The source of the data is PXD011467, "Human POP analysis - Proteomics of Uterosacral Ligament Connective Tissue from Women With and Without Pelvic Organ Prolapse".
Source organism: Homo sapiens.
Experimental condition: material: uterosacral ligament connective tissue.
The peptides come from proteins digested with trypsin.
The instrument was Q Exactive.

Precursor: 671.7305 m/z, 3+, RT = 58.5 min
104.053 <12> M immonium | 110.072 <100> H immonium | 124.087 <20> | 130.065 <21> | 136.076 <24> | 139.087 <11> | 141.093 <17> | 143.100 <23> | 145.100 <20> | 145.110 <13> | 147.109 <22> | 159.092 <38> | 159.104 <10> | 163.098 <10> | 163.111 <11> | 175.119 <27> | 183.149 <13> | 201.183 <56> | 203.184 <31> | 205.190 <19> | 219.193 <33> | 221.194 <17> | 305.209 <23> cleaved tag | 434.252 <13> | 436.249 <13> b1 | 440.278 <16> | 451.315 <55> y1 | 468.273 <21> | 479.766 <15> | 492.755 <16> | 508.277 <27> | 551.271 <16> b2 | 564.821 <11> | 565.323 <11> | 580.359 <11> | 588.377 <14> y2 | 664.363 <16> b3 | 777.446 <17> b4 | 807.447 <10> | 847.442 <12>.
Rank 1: [+304.2054]-MDLLPLHMGLHK[+304.2054]
Confidence in the match: very likely
Theoretical neutral mass: 2012.1525 Da
Mass error: +8.5 ppm
From protein: Protein-glutamine gamma-glutamyltransferase 2 (TGM2, P21980)
Neutral mass: 2012.170 Da